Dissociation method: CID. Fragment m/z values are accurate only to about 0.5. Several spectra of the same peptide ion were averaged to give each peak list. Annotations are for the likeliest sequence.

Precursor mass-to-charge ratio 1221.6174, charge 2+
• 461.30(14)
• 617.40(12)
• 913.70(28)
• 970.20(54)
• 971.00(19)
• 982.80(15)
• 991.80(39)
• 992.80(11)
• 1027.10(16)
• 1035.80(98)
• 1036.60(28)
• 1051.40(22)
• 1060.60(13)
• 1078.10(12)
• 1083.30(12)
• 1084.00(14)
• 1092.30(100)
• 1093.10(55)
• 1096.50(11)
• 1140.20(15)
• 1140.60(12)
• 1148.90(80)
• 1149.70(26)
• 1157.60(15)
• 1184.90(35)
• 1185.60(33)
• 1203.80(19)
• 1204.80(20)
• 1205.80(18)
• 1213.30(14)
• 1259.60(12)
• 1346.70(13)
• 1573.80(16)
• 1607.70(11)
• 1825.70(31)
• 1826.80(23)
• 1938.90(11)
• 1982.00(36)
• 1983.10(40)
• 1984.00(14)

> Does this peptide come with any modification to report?
Yes, the peptide carries cyclisation to pyroglutamate on Q1.

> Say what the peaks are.
| m/z | ion |
|---|---|
| 617.40 | y5 |
| 1607.70 | y13 |
| 1982.00 | y16 |
| 991.80 | y16(2+) |
| 461.30 | b4 |
| 1259.60 | b10 |
| 1573.80 | b13 |
| 1825.70 | b15 |
| 913.70 | b15(2+) |
| 1938.90 | b16 |
| 970.20 | b16(2+) |
| 1035.80 | b17(2+) |
| 1092.30 | b18(2+) |
| 1148.90 | b19(2+) |
| 982.80 | y8 or y16-H2O(2+) |
| 1096.50 | b9 or y9 |
| 1346.70 | y11 or b11 |
| 1826.80 | b15+i |
| 1983.10 | y16+i |

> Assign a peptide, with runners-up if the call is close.
Q(pyro)IVHPNYNFYSNLHDIMLLK [99%]

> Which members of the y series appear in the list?
y5, y13 and y16.